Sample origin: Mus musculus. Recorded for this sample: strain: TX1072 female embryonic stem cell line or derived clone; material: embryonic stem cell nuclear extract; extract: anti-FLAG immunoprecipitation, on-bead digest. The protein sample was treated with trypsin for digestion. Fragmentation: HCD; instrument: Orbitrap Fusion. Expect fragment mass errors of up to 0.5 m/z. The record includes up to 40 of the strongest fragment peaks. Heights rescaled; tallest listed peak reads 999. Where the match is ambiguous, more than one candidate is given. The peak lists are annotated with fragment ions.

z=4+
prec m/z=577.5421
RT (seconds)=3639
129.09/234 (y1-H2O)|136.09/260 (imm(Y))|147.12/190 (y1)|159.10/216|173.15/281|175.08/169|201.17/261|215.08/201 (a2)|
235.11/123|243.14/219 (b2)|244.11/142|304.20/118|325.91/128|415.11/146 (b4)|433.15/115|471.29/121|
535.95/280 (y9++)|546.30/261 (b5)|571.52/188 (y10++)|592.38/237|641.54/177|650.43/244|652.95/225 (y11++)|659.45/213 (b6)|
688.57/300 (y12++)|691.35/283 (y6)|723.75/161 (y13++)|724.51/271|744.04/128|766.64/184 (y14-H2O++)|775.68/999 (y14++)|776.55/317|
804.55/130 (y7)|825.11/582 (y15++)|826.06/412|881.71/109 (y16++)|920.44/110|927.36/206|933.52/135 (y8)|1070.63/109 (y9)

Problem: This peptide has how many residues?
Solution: 21 residues.

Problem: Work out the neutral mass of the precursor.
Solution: Result 2306.139 Da; calc: (m/z − 1.00728) × 4.

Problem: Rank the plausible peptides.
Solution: IEGDMIVCAAYAHELPKYGVK
Probability correct: 99%
Alternative assignments: none in contention

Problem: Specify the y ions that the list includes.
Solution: y1, y6, y7, y8, y9, y10, y11, y12, y13, y14, y15 and y16.

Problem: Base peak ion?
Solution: m/z 775.68 is y14++: the last 14 residues (CAAYAHELPKYGVK), charge 2+.

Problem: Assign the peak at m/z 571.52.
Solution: What appears at m/z 571.52 is y10++, namely the last 10 residues (AHELPKYGVK), charge 2+.